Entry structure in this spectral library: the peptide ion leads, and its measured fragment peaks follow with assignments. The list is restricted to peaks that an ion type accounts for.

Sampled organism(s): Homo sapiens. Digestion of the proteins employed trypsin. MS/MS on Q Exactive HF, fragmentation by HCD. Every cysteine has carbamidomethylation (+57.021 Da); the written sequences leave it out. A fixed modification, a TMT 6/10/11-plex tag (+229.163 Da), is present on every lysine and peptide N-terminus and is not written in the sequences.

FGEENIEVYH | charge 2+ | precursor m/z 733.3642
110.072 : 659 [immonium H]; 120.081 : 21 [immonium F]; 136.076 : 234 [immonium Y]; 156.077 : 999 [y1]
187.071 : 18 [internal GE]; 226.082 : 17 [internal EN-H2O]; 230.170 : 166 [whole tag]; 243.134 : 17 [internal IE]
244.093 : 28 [internal EN]; 301.129 : 128 [y2-H2O]; 319.140 : 168 [y2]; 349.250 : 20 [a1]
434.266 : 35 [b2]; 535.313 : 46 [a3]; 563.307 : 160 [b3]; 664.353 : 49 [a4]
692.349 : 242 [b4]; 778.396 : 110 [a5]; 789.364 : 21 [b5-NH3]; 806.391 : 787 [b5]
891.481 : 160 [a6]; 919.475 : 234 [b6]; 1020.523 : 97 [a7]; 1031.492 : 40 [b7-NH3]
1048.518 : 405 [b7]; 1119.594 : 22 [a8]; 1147.585 : 40 [b8]
Estimated probability: 99%